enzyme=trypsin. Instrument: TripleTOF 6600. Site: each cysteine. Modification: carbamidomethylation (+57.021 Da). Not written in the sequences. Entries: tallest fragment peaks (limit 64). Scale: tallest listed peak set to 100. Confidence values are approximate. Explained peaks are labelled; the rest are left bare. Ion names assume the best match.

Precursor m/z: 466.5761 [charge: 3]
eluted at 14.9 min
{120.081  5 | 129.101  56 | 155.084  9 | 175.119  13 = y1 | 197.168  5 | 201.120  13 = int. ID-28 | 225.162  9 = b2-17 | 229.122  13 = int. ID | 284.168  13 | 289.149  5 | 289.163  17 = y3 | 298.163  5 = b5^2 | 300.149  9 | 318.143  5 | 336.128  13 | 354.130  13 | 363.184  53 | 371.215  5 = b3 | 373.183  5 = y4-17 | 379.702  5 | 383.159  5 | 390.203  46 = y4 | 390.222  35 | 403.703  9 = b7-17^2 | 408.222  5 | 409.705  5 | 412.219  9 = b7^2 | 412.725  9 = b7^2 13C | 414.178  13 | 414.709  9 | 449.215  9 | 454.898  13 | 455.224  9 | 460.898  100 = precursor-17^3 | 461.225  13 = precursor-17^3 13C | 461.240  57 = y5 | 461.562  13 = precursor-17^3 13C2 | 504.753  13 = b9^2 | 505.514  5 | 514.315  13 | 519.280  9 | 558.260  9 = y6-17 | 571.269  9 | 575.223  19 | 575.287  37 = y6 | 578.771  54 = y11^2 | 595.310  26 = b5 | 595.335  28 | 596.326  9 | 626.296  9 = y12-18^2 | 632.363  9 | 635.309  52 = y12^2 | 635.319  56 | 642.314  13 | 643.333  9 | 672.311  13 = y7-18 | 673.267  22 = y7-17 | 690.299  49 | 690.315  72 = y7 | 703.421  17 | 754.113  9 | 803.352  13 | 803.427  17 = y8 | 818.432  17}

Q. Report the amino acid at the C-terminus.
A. It is arginine (R).

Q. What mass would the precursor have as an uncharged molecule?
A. 1396.706 Da; that is (m/z − 1.00728) times 3.

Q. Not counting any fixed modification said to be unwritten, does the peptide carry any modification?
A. None to report.

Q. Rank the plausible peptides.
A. {"KIESHIDNATGGR": 0.99}

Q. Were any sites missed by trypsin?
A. The count is 1, after K1.